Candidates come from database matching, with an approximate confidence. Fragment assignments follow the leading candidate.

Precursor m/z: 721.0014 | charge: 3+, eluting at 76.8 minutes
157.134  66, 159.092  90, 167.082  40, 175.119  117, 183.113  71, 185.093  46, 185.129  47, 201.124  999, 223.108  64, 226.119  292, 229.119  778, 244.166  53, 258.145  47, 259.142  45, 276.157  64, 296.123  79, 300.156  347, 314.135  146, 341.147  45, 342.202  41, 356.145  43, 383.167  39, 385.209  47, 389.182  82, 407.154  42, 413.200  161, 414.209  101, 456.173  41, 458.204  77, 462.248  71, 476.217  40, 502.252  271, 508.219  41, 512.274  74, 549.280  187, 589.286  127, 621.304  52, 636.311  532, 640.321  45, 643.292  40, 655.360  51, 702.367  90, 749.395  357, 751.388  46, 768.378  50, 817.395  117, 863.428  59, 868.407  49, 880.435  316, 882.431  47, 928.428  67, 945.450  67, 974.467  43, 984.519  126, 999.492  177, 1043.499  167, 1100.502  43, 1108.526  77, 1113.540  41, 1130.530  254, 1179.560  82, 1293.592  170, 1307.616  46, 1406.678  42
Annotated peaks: 157.134 (int LA-CO), 159.092 (Imm-W), 175.119 (y1), 185.129 (int LA), 201.124 (a2), 226.119 (int PQ), 229.119 (b2), 259.142 (y2-NH3), 300.156 (b3), 341.147 (int DPQ), 389.182 (int PQY), 456.173 (int DDPQ), 462.248 (y3), 476.217 (int PQYS), 549.280 (y4), 636.311 (y5), 643.292 (b6), 749.395 (y6), 868.407 (b8), 880.435 (y7), 1043.499 (y8), 1130.530 (y9), 1293.592 (y10)
Best candidate: DLAIDDPQYSYMISSWTR - 0.99
Modified residues: none
Calculated monoisotopic mass: 2159.9834 Da
Precursor mass error: -0.5 ppm
Matched intensity: 63%
Order taken from the database: D1-L2, I4-D6, P7-Q8, W16-T17
Likely also present: DLLPSEVVQAYQDLSPEEK, 3+, precursor 720.70. Ions: 276.157 (y2), 342.202 (b3), 502.252 (y4), 589.286 (y5), 702.367 (y6), 817.395 (y7), 945.450 (y8), 1179.560 (y10), 1307.616 (y11), 1406.678 (y12)

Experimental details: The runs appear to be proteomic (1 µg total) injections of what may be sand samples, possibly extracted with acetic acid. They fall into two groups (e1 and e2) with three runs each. The digest was prepared with trypsin. Fragmented using HCD.